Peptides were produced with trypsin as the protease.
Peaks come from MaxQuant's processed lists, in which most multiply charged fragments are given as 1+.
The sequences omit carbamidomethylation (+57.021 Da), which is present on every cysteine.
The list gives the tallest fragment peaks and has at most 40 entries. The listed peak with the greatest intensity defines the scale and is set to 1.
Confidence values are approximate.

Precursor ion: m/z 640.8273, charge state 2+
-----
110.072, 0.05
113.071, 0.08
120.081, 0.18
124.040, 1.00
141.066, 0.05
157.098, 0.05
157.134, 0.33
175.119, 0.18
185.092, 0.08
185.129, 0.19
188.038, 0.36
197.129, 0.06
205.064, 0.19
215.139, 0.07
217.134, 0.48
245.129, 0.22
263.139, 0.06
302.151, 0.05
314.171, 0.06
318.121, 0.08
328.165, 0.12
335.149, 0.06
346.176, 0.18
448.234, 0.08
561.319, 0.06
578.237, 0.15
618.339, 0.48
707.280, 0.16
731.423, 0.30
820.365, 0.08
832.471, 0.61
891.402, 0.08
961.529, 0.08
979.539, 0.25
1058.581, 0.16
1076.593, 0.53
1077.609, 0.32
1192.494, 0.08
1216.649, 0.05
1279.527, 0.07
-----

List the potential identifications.
1. GM(ox)PFTLGLICR, probability 99%

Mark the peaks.
175.119 y1, 335.149 y2, 448.234 y3, 561.319 y4, 618.339 y5, 731.423 y6, 832.471 y7, 979.539 y8, 1076.593 y9, 205.064 b2, 318.121 y2-NH3, 961.529 y8-H2O, 1058.581 y9-H2O, 141.066 b2-CH4SO, 197.129 int TL-H2O, 215.139 int TL, 217.134 int PF-CO, 245.129 int PF, 328.165 int PFT-H2O, 346.176 int PFT, 120.081 Imm-F

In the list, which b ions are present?
b2.